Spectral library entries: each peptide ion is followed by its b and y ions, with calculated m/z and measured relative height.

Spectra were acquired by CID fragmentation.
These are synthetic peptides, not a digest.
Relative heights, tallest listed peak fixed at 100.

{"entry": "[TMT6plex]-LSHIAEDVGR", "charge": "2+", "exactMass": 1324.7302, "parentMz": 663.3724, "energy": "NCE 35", "peak_mz": [232.1404,288.1428,331.2088,343.2543,376.2368,430.2863,440.7581,446.2358,448.7329,492.2489,498.2716,547.8058,567.3452,575.2784,576.3165,646.3155,680.4293,751.4664,759.3995,880.5090,896.4584,983.4905,995.5359,1094.6044,1151.6259], "intensity": [2,2,64,11,16,9,11,9,2,4,22,2,19,4,6,20,13,9,8,17,10,25,100,5,12], "annotation": ["y2","y5 2+","y3","b1","b5 2+","b2","b6 2+","y4","y8 2+","y9 2+","b7 2+","b8 2+","b3","y5","b9 2+","y6","b4","b5","y7","b6","y8","y9","b7","b8","b9"]}

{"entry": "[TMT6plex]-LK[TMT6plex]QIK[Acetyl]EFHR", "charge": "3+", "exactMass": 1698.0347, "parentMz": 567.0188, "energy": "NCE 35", "peak_mz": [175.1190,230.1268,294.6481,312.1779,343.2543,350.7597,379.7008,414.7890,436.2429,459.2463,471.3311,500.2722,556.3838,588.2889,620.9051,678.9011,694.4393,700.5121,758.3944,762.9688,828.5707,871.4785,941.6548,999.5370,1111.7604,1240.8030,1387.8713], "intensity": [15,21,1,2,9,13,2,29,4,26,22,17,25,8,100,39,69,3,19,70,2,7,3,6,2,2,5], "annotation": ["y1","y3 2+","y4 2+","y2","b1","b2 2+","y5 2+","b3 2+","y6 2+","y3","b4 2+","y7 2+","b5 2+","y4","b6 2+","y8 2+","b7 2+","b2","y5","b8 2+","b3","y6","b4","y7","b5","b6","b7"]}

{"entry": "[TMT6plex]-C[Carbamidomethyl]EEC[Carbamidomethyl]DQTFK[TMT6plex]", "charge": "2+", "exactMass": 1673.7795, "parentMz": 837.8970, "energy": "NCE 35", "peak_mz": [376.2757,390.2009,434.2423,514.2576,519.2435,523.3442,578.7789,624.3918,643.3002,648.2861,752.4504,808.3167,867.4774,923.3436,1027.5081,1051.4022,1152.4500,1156.5505,1285.5931,1299.5183], "intensity": [25,11,3,3,15,17,4,13,3,26,76,18,8,100,15,11,8,14,7,12], "annotation": ["y1","b1","y5 2+","y6 2+","b2","y2","y7 2+","y3","y8 2+","b3","y4","b4","y5","b5","y6","b6","b7","y7","y8","b8"]}

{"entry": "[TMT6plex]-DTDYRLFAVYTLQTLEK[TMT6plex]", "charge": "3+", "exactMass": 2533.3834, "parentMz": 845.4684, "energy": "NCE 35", "peak_mz": [345.1971,376.2757,446.2448,497.2638,505.3183,561.2718,570.7980,606.3165,618.4024,655.8508,719.4501,724.3351,737.3824,771.4424,787.9062,827.9845,908.4776,959.0014,960.5927,987.5667,993.5203,1015.5435,1045.0802,1061.6404,1080.0647,1095.6040,1224.7037,1310.6942,1687.8893], "intensity": [3,11,2,1,11,45,2,5,10,10,17,1,9,2,15,2,22,11,6,100,2,7,1,5,12,5,4,2,1], "annotation": ["b1","y1","b2","b6 2+","y2","b3","b7 2+","b8 2+","y3","b9 2+","y4","b4","b10 2+","y11 2+","b11 2+","y12 2+","b13 2+","b14 2+","y6","y14 2+","b6","b15 2+","y15 2+","y7","b16 2+","y16 2+","y8","b9","b12"]}

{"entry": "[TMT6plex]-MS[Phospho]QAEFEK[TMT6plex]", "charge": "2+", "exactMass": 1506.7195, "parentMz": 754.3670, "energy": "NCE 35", "peak_mz": [361.2107,376.2757,391.2183,426.7369,490.7661,505.3183,528.2090,574.2653,652.3867,656.2676,727.3047,781.4293,852.4664,856.3474,980.5250,1003.4158,1132.4584,1147.5234], "intensity": [33,81,2,5,4,30,25,12,69,100,60,36,73,39,78,16,33,9], "annotation": ["b1","y1","y4 2+","y5 2+","y6 2+","y2","b2","y7 2+","y3","b3","b4","y4","y5","b5","y6","b6","b7","y7"]}

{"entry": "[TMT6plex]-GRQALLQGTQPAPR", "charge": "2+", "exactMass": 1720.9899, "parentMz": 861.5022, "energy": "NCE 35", "peak_mz": [272.1717,287.1917,343.2088,427.7276,440.2616,443.2928,498.8112,527.3220,568.3202,571.3514,576.3302,577.8458,641.8751,642.3885,669.3679,690.4015,718.4100,726.3893,755.4725,774.4464,854.4479,868.5566,967.5320,996.6152,1053.6366,1080.6160,1151.6531,1154.6843,1279.7117,1282.7429,1379.7957,1435.8129,1450.8328,1547.8855], "intensity": [6,3,2,3,41,24,8,4,13,6,3,11,57,33,9,23,13,100,17,34,21,15,26,23,10,26,34,18,44,63,3,1,36,30], "annotation": ["y2","b1","y3","y8 2+","y4","b2","b7 2+","b8 2+","y5","b3","y11 2+","b9 2+","b10 2+","b4","y6","b11 2+","y13 2+","y7","b5","b13 2+","y8","b6","y9","b7","b8","y10","y11","b9","y12","b10","b11","y13","b12","b13"]}

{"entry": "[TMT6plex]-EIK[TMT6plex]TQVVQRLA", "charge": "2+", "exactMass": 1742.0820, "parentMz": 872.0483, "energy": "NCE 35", "peak_mz": [343.2214,359.2128,457.7745,529.8342,579.3683,586.3671,628.9026,685.4355,692.9318,770.9824,813.4941,827.5244,829.5547,914.5418,1058.6610,1157.7294,1256.7979,1271.7997,1384.8838], "intensity": [26,6,100,6,6,11,6,6,26,26,11,14,6,6,3,3,3,3,6], "annotation": ["y6 2+","b1","y8 2+","b5 2+","b6 2+","y5","b7 2+","y6","b8 2+","b9 2+","y7","b10 2+","b3","y8","b5","b6","b7","y9","y10"]}

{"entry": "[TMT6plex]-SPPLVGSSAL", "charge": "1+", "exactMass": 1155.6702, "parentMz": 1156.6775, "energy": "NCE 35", "peak_mz": [533.2930,624.3918,723.4603,743.4298,780.4817,840.4825,867.5137,954.5458,1025.5829], "intensity": [3,12,21,3,5,100,8,11,19], "annotation": ["y6","b4","b5","y8","b6","y9","b7","b8","b9"]}

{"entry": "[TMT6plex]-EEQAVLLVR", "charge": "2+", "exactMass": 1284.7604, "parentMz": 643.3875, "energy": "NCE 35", "peak_mz": [274.1874,359.2128,387.2714,488.2554,500.3555,599.4239,616.3140,670.4610,687.3511,786.4195,798.5196,899.5035,927.5622,1012.5876,1111.6560], "intensity": [4,24,6,32,15,10,23,19,51,92,48,100,45,62,38], "annotation": ["y2","b1","y3","b2","y4","y5","b3","y6","b4","b5","y7","b6","y8","b7","b8"]}

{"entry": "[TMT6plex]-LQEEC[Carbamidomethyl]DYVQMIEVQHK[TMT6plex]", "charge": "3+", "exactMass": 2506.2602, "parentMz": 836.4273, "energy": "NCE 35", "peak_mz": [257.1710,343.2543,370.7345,376.2757,435.2558,471.3128,491.7978,513.3347,557.3181,600.3555,621.3473,641.3932,670.8815,729.3980,740.4617,752.4132,809.9266,869.5042,889.4287,954.4633,982.5883,1004.4556,1066.5032,1083.0139,1113.6288,1167.5189,1241.6874,1266.5874,1340.7557,1394.6460,1525.6864,1638.7705,1767.8131,1866.8815,1994.9401], "intensity": [7,13,6,84,7,18,4,89,13,28,13,49,13,26,56,27,94,64,15,6,41,100,26,6,22,71,18,59,5,29,12,5,4,5,4], "annotation": ["y2 2+","b1","y4 2+","y1","y5 2+","b2","y6 2+","y2","y7 2+","b3","y8 2+","y3","y9 2+","b4","y4","y10 2+","y11 2+","y5","b5","y13 2+","y6","b6","b15 2+","y15 2+","y7","b7","y8","b8","y9","b9","b10","b11","b12","b13","b14"]}

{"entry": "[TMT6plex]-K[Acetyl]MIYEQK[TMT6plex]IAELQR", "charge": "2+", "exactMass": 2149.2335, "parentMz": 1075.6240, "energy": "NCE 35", "peak_mz": [303.1775,400.2757,416.2616,531.3162,532.7860,543.8453,545.3042,607.8746,616.3413,644.4003,672.3959,711.4150,729.4254,753.9275,767.9570,803.4756,807.4636,810.4695,867.9969,875.9898,924.5389,936.5062,988.5682,1064.5648,1086.6832,1214.7418,1343.7844,1421.8226,1506.8478,1534.9067,1605.9438,1619.9318,1734.9865,1750.9723,1848.0706,1976.1292], "intensity": [1,81,37,85,19,5,18,17,63,83,5,25,39,30,32,35,45,20,91,47,45,84,100,12,27,78,37,37,89,33,22,34,44,57,6,31], "annotation": ["y2","b1","y3","b2","b6 2+","y7 2+","y4","y8 2+","y5","b3","y9 2+","b7 2+","y6","y10 2+","b8 2+","b9 2+","b4","y11 2+","b10 2+","y12 2+","b11 2+","b5","b12 2+","b6","y7","y8","y9","b7","y10","b8","b9","y11","b10","y12","b11","b12"]}

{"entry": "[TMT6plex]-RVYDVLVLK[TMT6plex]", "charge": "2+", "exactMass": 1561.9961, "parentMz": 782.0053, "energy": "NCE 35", "peak_mz": [376.2757,386.2713,485.3397,488.2949,489.3598,537.8291,588.4282,589.3734,594.3711,648.4031,701.5123,763.4300,800.5807,862.4984,915.6076,975.5825,1074.6509,1078.6710,1177.7394,1187.7350], "intensity": [21,7,2,2,22,2,11,4,1,4,10,100,85,6,5,6,11,5,9,12], "annotation": ["y1","b1","b2","b6 2+","y2","b7 2+","y3","y8 2+","b8 2+","b3","y4","b4","y5","b5","y6","b6","b7","y7","y8","b8"]}

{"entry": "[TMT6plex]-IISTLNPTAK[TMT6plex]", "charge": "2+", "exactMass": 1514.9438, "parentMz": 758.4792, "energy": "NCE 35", "peak_mz": [343.2543,376.2757,447.3128,456.3383,487.2976,530.8137,543.3704,548.3605,587.3557,644.4180,645.4133,871.5450,872.5403,968.5978,973.5880,1060.6200,1069.6455,1140.6826,1173.7041], "intensity": [26,22,10,23,1,3,12,8,2,24,100,45,34,2,13,33,5,7,24], "annotation": ["b1","y1","y2","b2","y7 2+","y8 2+","b3","y3","y9 2+","b4","y4","b6","y6","b7","y7","y8","b8","b9","y9"]}